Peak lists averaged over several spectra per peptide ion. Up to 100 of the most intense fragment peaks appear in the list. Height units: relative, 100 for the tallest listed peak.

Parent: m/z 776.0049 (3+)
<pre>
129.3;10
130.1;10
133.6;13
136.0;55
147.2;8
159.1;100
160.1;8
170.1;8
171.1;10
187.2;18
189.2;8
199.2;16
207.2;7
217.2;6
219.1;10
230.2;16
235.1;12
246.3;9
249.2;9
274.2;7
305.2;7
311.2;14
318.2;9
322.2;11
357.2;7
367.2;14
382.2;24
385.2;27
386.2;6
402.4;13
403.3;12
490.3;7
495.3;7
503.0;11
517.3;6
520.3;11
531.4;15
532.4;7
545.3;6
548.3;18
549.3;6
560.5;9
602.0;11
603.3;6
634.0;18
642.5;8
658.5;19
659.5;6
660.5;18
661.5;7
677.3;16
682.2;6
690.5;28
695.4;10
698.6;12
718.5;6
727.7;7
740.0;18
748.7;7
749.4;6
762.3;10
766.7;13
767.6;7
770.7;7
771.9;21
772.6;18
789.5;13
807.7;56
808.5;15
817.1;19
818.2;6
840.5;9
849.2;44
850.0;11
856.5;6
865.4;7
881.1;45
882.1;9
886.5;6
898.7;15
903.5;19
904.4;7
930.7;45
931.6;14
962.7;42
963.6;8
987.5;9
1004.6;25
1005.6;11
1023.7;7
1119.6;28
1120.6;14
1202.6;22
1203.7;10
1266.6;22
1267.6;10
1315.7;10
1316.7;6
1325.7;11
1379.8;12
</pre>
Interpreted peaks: 136.0 -> Imm-Y | 147.2 -> y1 | 159.1 -> Imm-W | 189.2 -> a2 | 199.2 -> b2-H2O | 217.2 -> b2 | 246.3 -> y2 | 385.2 -> b3-H2O | 386.2 -> b3-H2O M+1 | 402.4 -> y3 | 503.0 -> y8²⁺ | 531.4 -> y4 | 532.4 -> y4 M+1 | 548.3 -> b4-H2O | 549.3 -> b4-H2O M+1 | 560.5 -> y9²⁺ | 634.0 -> y10²⁺ | 642.5 -> y5-H2O | 660.5 -> y5 | 661.5 -> y5 M+1 | 690.5 -> y11²⁺ | 695.4 -> b5-H2O | 771.9 -> y12²⁺ | 789.5 -> y6 | 807.7 -> y13²⁺ | 881.1 -> y14²⁺ | 886.5 -> y7-NH3 | 898.7 -> b14²⁺ | 903.5 -> y7 | 904.4 -> y7 M+1 | 962.7 -> y15²⁺ | 987.5 -> y8-NH3 | 1004.6 -> y8 | 1005.6 -> y8 M+1 | 1119.6 -> y9 | 1120.6 -> y9 M+1 | 1266.6 -> y10 | 1267.6 -> y10 M+1 | 1379.8 -> y11
Proposed peptide: ESWYM(+15.99)AYIM(+15.99)DTNEEERVK, 99%
Modified residues: oxidation on M5 and oxidation on M9; Elemental formula: C100H148N24O36S2; Theoretical neutral mass: 2324.9929 Da; Intensity explained: 52%

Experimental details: Material from Zea mays was analysed. Fragmentation mode: HCD. Fragment tolerance: 0.5 m/z.